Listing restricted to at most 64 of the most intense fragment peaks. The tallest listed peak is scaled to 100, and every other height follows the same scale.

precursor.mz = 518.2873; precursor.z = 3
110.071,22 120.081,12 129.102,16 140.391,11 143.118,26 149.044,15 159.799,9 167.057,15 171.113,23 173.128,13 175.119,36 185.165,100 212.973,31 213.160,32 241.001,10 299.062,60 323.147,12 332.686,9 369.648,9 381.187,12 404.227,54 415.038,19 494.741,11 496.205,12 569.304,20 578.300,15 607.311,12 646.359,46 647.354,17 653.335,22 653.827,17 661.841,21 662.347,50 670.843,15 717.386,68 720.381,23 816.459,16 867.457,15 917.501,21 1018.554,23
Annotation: 175.119 (y1 +R), 404.227 (y3 +TQ), 646.359 (y5 +EL), 717.386 (y6 +A), 816.459 (y7 +V), 917.501 (y8 +T), 1018.554 (y9 +T), 578.300 (y10^2+ +H), 670.843 (y12^2+ +QG), 720.381 (y13^2+ +V), 213.160 (b2 +LV), 569.304 (y10-18^2+), 661.841 (y12-18^2+), 662.347 (y12-17^2+), 185.165 (a2), 143.118 (internal-VA-28), 171.113 (internal-VA), 323.147 (internal-QGH), 110.071 (Imm-H)
Match: LVQGHTTVAELTQR
Estimated probability: 99%
Modified residues: none | Calculated mass: 1551.8369 Da | Precursor mass error: +2.0 ppm | Backbone bonds with an ion: 10 of 13 | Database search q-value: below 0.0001 | Order not shown by the fragments: Q3-G4, E10-L11, T12-Q13

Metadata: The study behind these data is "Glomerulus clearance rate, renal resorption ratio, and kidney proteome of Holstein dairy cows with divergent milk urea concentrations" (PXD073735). Species sampled: Bos taurus. The sample: strain: German Holstein; material: kidney cortex and medulla; medium: total mixed ration, 15% crude protein. Protease used: trypsin. Data acquired on Q Exactive HF.